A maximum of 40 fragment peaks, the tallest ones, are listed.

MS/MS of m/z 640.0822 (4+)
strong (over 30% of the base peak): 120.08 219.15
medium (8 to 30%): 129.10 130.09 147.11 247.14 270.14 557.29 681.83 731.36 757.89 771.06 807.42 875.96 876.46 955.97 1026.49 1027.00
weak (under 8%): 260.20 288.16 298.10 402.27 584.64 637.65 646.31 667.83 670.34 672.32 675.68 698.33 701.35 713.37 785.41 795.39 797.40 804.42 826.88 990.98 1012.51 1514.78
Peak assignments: y(1) +K (147.11), y(2) +L (260.20), y(4) +AA (402.27), y(12) 2+ (701.35), y(13) +L (1514.78), y(13) 2+ (757.89), y(14) 2+ +V (807.42), y(15) 2+ +H (875.96), y(16) 2+ +C(cam) (955.97), y(16) 3+ (637.65), y(17) 2+ +L (1012.51), y(20) 3+ +SSL (771.06), b(2) +FV (247.14), y(1)-H2O (129.10), y(1)-NH3 (130.09), a(2) (219.15), int(SSL-H2O) (270.14), int(SSL) (288.16), int(C(cam)H) (298.10), F immonium (120.08), y(15) 2+ isotope (876.46)
Candidates:
* FVSSLLC(cam)HVLNENEEIRDAALK (fairly high)
Mods: carbamidomethylation on C7 | Calculated mass: 2556.3006 Da | Precursor error: -0.4 ppm | Precursor neutral mass: 2556.300 Da

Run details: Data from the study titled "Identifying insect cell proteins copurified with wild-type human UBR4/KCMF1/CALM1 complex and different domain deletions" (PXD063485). The sample was prepared from Trichoplusia ni. Sample details: strain: High Five cells; material: purified recombinant human UBR4/KCMF1/CALM1 complex with copurified insect proteins; extract: HisTrap affinity and size-exclusion purification. Protein cleavage by trypsin. Instrument and fragmentation method: Orbitrap Exploris 480, HCD.